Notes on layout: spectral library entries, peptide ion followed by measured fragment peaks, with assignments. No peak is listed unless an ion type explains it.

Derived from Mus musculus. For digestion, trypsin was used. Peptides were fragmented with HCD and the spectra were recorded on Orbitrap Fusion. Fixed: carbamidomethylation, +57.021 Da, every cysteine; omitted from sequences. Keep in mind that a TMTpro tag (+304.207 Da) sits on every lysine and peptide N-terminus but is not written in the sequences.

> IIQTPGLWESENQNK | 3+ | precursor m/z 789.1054
101.071 6 imm Q
155.082 26 int PG
159.092 75 imm W
226.083 16 int EN-H2O
243.110 14 int NQ
244.094 11 int EN
268.167 16 int PGL
305.216 51 whole tag
316.130 14 int WE
390.306 18 a1
403.162 11 int WES
418.301 71 b1
451.323 98 y1
503.391 11 a2
531.385 47 b2
565.366 68 y2
583.291 12 int PGLWE
659.444 77 b3
676.398 14 y3-NH3
693.426 15 y3
732.499 14 a4
742.483 14 b4-H2O
760.492 100 b4
807.471 29 y4
914.568 37 b6
1006.516 16 y6-NH3
1023.540 18 y6
1027.649 72 b7
1152.586 13 y7
Posterior probability: 99%